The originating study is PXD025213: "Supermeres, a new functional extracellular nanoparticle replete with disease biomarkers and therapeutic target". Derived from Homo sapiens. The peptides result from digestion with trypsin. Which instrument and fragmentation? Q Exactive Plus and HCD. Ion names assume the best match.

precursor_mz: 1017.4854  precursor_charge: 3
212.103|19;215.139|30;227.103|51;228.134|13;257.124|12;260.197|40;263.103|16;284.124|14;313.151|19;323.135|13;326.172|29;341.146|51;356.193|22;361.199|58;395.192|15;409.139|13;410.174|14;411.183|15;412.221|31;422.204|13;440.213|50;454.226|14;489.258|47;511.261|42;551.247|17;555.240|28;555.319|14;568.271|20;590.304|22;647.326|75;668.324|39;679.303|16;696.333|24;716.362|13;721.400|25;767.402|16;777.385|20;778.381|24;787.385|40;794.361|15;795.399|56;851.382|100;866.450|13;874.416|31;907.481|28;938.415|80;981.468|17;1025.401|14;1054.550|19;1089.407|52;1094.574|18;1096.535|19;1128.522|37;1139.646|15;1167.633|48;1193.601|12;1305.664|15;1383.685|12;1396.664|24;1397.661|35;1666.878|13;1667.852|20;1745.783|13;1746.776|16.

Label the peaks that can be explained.
361.199,y2 +WR
489.258,y3 +Q
590.304,y4 +T
647.326,y5 +G
794.361,y6 +M(+15.99)
851.382,y7 +G
938.415,y8 +S
1089.407,y9 +C(+47.98)
1745.783,y14
1128.522,y19++
212.103,b3 +GGP
341.146,b4 +E
440.213,b5 +V
568.271,b6 +Q
696.333,b7 +Q
795.399,b8 +V
1305.664,b13
787.385,y7-CH4SO
874.416,y8-CH4SO
323.135,b4-H2O
422.204,b5-H2O
551.247,b6-NH3
679.303,b7-NH3
777.385,b8-H2O
778.381,b8-NH3
313.151,a4
412.221,a5
767.402,a8
227.103,internal-PE
228.134,internal-VQ
257.124,internal-QQ
284.124,internal-GPE
326.172,internal-PEV
356.193,internal-VQQ
409.139,internal-IC(+47.98)SG
511.261,internal-PAGER
1746.776,y14 isotope

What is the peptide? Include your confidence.
GGPEVQQVPAGERPLWFIC(+47.98)SGM(+15.99)GTQWR
Conf.: 90%